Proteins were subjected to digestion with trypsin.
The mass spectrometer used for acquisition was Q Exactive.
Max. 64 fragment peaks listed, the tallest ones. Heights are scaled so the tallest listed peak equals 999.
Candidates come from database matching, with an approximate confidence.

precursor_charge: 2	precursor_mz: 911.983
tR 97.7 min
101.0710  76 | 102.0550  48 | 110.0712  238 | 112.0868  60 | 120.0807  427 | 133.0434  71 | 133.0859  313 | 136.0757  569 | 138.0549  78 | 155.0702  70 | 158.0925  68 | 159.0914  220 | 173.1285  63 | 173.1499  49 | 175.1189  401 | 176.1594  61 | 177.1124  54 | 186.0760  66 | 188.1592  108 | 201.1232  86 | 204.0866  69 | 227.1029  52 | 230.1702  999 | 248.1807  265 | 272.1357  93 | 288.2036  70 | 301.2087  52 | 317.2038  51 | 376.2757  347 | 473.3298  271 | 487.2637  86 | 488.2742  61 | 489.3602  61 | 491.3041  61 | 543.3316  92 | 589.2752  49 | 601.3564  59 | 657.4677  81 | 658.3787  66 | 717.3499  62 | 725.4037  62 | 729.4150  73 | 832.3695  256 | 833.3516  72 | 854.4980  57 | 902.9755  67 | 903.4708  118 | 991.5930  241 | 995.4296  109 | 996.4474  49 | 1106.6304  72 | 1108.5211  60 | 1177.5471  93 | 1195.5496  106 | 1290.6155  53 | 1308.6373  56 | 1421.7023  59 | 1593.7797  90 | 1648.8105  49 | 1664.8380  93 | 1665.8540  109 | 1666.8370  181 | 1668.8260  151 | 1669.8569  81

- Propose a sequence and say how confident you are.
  {"[TMT6plex]-PC[Carbamidomethyl]TEDYLSLILNR": "99%"}

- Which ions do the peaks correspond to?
  intact tag: 230.1702
Y immonium: 136.0757
y1: 175.1189
b5: 832.3695
y8: 991.5930
p-NH3 2+: 903.4708
b6: 995.4296
b8: 1195.5496
b8-H2O: 1177.5471
y2-NH3: 272.1357
y9: 1106.6304
C(cam) immonium: 133.0434
y1-NH3: 158.0925
p-H2O 2+: 902.9755
b4: 717.3499
R-NH3 immonium: 112.0868
b7: 1108.5211
b10: 1421.7023
b9: 1308.6373
b9-H2O: 1290.6155
E immonium: 102.0550

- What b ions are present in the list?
  b4, b5, b6, b7, b8, b9 and b10.

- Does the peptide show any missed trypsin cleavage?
  There are none.